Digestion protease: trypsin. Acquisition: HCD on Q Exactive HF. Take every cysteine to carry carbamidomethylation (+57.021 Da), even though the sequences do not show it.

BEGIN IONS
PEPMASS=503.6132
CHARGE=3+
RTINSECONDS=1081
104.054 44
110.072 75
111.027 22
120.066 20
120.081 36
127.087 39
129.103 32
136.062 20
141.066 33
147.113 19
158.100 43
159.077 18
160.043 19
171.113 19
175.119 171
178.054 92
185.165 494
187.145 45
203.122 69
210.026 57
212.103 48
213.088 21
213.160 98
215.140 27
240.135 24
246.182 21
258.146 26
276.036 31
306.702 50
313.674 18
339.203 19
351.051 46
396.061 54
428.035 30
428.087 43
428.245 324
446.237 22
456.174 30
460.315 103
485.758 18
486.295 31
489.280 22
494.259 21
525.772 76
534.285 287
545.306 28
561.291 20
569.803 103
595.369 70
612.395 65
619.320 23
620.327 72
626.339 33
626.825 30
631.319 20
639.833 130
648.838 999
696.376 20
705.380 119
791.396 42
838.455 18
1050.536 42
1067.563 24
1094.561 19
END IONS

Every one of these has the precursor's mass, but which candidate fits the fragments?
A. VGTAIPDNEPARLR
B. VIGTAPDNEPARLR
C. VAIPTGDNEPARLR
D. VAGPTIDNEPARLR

VIGTAPDNEPARLR, option B.

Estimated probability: 99%
Fragment matches: 141.066 [int GT-H2O]; 159.077 [int GT]; 171.113 [int IG]; 175.119 [y1]; 185.165 [a2]; 213.088 [int PD]; 213.160 [b2]; 306.702 [y5++]; 428.245 [y7++]; 456.174 [int PDNE]; 485.758 [y8++]; 525.772 [y9-NH3++]; 534.285 [y9++]; 561.291 [y10-NH3++]; 569.803 [y10++]; 595.369 [y5-NH3]; 612.395 [y5]; 620.327 [y11++]; 639.833 [y12-H2O++]; 648.838 [y12++]; 696.376 [y13-H2O++]; 705.380 [y13++]; 838.455 [y7-NH3]; 1050.536 [y9-NH3]; 1067.563 [y9]